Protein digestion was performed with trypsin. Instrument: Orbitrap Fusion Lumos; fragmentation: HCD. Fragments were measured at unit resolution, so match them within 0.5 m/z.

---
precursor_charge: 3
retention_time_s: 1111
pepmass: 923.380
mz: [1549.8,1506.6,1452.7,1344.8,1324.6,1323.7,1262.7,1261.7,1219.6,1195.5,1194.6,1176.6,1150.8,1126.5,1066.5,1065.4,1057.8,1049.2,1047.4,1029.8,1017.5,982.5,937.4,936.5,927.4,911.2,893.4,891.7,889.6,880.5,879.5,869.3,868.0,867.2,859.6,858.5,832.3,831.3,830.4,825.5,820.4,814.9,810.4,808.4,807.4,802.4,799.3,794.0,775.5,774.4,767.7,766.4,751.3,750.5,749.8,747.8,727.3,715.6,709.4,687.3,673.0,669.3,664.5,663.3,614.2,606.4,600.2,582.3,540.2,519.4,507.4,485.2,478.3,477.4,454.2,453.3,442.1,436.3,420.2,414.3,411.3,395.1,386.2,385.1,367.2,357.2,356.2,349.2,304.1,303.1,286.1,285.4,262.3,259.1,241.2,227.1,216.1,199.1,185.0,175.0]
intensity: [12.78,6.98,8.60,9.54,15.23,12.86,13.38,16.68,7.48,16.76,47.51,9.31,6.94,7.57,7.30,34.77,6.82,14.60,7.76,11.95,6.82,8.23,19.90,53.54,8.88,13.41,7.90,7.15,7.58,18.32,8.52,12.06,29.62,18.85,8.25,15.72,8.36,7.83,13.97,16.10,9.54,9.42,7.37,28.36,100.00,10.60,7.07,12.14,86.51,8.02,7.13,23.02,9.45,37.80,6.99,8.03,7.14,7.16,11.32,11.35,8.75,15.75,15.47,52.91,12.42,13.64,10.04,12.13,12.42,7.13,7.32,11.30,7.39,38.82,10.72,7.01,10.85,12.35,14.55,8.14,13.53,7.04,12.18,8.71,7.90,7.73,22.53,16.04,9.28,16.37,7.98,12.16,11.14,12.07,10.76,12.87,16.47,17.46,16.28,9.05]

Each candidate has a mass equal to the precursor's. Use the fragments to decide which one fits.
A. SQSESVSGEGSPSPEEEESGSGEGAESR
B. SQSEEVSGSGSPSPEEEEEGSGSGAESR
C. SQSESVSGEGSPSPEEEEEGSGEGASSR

C (SQSESVSGEGSPSPEEEEEGSGEGASSR). Matched b and y fragment ions: 17 for A, 23 for B and 25 for C.

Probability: 99%
Fragment ions: y1 or y3²⁺ 175.0 | b2-NH3 199.1 | b2 216.1 | y2 262.3 | b3-NH3 286.1 | b3 303.1 | y3 349.2 | y4 420.2 | y5 477.4 | y5 M+1 478.3 | b5 519.4 | b6-H2O 600.2 | y6 606.4 | y7 663.3 | y7 M+1 664.5 | b7-H2O 687.3 | y14²⁺ 727.3 | y8 750.5 | y8 M+1 751.3 | y15²⁺ 775.5 | y9 807.4 | y9 M+1 808.4 | y17-H2O²⁺ 858.5 | y18²⁺ 911.2 | y10 936.5 | y10 M+1 937.4 | b11-H2O 1017.5 | y11-H2O 1047.4 | y11 1065.4 | y11 M+1 1066.5 | y12 1194.6 | y12 M+1 1195.5 | b13 1219.6 | y13 1323.7 | y14 1452.7 | y15 1549.8